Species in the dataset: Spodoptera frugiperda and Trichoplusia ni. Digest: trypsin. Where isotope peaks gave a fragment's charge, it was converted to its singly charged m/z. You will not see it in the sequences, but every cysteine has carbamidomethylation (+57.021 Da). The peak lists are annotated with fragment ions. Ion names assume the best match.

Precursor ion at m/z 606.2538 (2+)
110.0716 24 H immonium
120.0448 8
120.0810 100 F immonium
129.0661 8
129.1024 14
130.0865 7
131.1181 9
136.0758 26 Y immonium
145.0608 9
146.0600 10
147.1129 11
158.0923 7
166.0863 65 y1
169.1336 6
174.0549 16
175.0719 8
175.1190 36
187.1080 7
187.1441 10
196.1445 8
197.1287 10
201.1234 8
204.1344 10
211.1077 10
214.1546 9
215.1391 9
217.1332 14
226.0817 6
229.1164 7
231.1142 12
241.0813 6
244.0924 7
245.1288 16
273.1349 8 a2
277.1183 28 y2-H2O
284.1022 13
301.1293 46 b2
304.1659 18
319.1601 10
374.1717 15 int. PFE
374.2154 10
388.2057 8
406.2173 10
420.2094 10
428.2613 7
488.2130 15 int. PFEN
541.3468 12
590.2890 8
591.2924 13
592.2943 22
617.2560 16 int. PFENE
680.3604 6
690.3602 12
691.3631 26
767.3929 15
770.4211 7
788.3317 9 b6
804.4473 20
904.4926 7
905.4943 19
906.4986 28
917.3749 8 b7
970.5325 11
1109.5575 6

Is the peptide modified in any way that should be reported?
No, none.

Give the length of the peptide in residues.
9 residues long.

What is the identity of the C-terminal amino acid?
It is phenylalanine (F).

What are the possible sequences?
YHPFENEEF
Est. probability: 0.95

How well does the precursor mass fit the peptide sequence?
Error 0.0 ppm vs. calculated m/z 606.2538.